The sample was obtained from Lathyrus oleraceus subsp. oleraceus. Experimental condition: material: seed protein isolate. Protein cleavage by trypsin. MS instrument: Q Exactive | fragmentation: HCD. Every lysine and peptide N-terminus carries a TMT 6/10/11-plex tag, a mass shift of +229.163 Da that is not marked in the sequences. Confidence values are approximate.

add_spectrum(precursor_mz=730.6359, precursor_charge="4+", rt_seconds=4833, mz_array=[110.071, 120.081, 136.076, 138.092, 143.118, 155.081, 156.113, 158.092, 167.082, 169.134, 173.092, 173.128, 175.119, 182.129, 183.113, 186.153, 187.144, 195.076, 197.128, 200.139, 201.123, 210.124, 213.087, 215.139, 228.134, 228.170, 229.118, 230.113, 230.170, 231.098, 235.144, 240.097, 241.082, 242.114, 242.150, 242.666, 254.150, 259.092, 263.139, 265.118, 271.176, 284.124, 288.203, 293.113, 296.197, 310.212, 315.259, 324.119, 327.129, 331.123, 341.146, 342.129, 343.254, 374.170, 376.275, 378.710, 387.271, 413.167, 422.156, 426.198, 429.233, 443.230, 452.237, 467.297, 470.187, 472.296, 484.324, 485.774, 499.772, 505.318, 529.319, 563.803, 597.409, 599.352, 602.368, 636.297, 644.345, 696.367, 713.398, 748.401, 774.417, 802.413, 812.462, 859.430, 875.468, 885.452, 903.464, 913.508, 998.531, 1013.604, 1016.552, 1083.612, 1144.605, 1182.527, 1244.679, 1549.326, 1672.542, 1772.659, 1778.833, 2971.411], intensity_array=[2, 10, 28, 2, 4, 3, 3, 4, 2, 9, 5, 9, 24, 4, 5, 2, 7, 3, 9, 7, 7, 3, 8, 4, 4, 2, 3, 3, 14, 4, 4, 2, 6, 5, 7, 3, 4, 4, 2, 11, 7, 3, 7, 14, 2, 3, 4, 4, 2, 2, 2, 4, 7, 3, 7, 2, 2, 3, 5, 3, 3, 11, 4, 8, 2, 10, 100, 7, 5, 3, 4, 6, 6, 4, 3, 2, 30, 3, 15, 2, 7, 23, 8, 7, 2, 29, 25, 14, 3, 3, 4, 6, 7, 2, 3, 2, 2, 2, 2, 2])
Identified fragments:
* 136.076 = immonium Y
* 155.081 = int(AT-H2O)
* 158.092 = y1-NH3
* 169.134 = int(PV-CO)
* 173.092 = int(AT)
* 173.128 = int(TV-CO)
* 175.119 = y1
* 183.113 = int(TV-H2O)
* 187.144 = int(TI-CO)
* 197.128 = int(PV)
* 200.139 = int(QV-CO)
* 201.123 = int(TV)
* 213.087 = int(DP)
* 215.139 = int(TI)
* 228.134 = int(QV)
* 230.113 = int(TAG)
* 230.170 = tag ion
* 231.098 = int(ET)
* 235.144 = int(VY-CO)
* 241.082 = int(EE-H2O)
* 242.150 = int(IQ)
* 242.666 = y4++
* 259.092 = int(EE)
* 263.139 = int(VY)
* 265.118 = int(YE-CO)
* 271.176 = y2-NH3
* 288.203 = y2
* 293.113 = int(YE)
* 310.212 = int(PVL)
* 315.259 = a1
* 327.129 = int(NDP)
* 331.123 = int(GDSA)
* 343.254 = b1
* 387.271 = y3
* 422.156 = int(YEE)
* 426.198 = int(VNDP)
* 467.297 = y4-NH3
* 472.296 = b2
* 484.324 = y4
* 529.319 = b3
* 599.352 = y5
* 644.345 = b4
* 696.367 = y6-NH3
* 713.398 = y6
* 774.417 = a6
* 802.413 = b6
* 812.462 = y7
* 875.468 = a7
* 885.452 = b7-H2O
* 903.464 = b7
* 913.508 = y8
* 998.531 = b8-H2O
* 1016.552 = b8
* 1083.612 = y10
* 1144.605 = b9
Assignment: LEGDSATIQVYEETAGLTVNDPVLR
Probability correct: 99%
Competing matches: none close
Modified residues: only the fixed ones
Monoisotopic mass: 2918.5076 Da
Intensity explained: 77%
Bonds covered: 17 of 24
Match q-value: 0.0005
Taxon: Pisum sativum
Residues whose order the peaks leave open: S5-A6, V10-A15, G16-L17